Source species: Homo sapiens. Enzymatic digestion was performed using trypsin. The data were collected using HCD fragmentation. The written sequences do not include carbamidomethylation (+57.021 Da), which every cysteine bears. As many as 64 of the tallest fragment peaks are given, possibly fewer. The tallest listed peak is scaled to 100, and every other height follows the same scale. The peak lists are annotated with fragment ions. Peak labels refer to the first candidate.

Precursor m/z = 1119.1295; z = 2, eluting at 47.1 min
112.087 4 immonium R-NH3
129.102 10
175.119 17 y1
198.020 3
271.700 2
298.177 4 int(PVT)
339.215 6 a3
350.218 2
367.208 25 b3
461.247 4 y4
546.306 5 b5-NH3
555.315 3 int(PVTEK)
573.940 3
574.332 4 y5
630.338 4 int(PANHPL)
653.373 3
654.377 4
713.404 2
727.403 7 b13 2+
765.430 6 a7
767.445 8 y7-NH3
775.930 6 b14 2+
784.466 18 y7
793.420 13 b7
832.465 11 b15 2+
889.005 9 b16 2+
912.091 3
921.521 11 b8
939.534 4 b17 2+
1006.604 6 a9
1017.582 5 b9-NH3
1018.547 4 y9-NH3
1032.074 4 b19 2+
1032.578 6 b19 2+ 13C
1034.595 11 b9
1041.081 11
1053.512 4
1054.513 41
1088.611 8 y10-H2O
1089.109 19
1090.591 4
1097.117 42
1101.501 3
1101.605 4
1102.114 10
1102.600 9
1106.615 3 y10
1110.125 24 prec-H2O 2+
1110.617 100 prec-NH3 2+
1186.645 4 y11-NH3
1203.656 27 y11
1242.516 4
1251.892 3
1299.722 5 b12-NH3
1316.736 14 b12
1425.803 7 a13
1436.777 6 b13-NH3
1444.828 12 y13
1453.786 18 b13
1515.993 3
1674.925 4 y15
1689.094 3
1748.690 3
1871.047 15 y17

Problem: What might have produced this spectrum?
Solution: (-17.03)-QVRPVTEKLPANHPLLTGQR
Certainty: 99%
Also possible: none

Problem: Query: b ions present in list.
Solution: b3, b7, b8, b9, b12, b13, b14, b15, b16, b17 and b19.

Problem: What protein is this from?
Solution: V-type proton ATPase catalytic subunit A (ATP6V1A, P38606), residues 213 to 232.